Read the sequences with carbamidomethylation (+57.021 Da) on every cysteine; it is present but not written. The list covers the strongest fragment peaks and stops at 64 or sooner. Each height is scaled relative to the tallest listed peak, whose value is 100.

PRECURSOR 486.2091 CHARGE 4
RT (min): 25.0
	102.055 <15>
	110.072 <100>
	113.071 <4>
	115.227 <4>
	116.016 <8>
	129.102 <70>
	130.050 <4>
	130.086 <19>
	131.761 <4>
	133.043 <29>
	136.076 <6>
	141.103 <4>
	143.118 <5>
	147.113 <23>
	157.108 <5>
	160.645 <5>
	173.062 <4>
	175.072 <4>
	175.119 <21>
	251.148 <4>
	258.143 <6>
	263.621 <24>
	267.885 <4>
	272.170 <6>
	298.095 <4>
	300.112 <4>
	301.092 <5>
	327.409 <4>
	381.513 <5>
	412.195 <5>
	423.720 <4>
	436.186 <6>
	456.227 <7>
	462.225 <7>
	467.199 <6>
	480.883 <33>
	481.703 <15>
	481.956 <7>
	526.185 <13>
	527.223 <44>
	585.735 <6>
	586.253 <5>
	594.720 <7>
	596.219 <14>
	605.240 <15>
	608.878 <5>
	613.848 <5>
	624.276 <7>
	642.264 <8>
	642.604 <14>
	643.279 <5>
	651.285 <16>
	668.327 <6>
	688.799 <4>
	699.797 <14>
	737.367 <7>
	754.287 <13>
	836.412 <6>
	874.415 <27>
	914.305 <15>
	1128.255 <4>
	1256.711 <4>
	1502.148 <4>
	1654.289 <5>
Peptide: [+43.0058]-QGSLDPLHHCGTCCEK, 0.90
Formula: C76H120N26O28S3; Theoretical neutral mass: 1940.7928 Da; Protein match: Testis-expressed protein 35 (TEX35, Q5T0J7); Position in protein: 168-183; Protein's organism: Homo sapiens; Neutral mass: 1940.807 Da; Residues whose order the peaks leave open: Q1-D5, P6-L7, G11-T12, C14-E15
Explained peaks: [(102.06, "immonium E"), (110.07, "immonium H"), (129.10, "y1-18"), (130.09, "y1-17"), (133.04, "immonium C(cam)"), (147.11, "y1"), (258.14, "y2-18"), (436.19, "y3"), (481.70, "precursor-18(4+)"), (481.96, "precursor-17(4+)"), (526.19, "y8(2+)"), (586.25, "b10-17(2+)"), (594.72, "y9(2+)"), (596.22, "y4"), (642.26, "y10-18(2+)"), (699.80, "y11(2+)"), (754.29, "y6"), (874.42, "b8-17"), (914.31, "y7")]

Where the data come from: Taxon: Homo sapiens. The sample: material: ejaculated spermatozoa. The digestion used trypsin. Fragmented by HCD.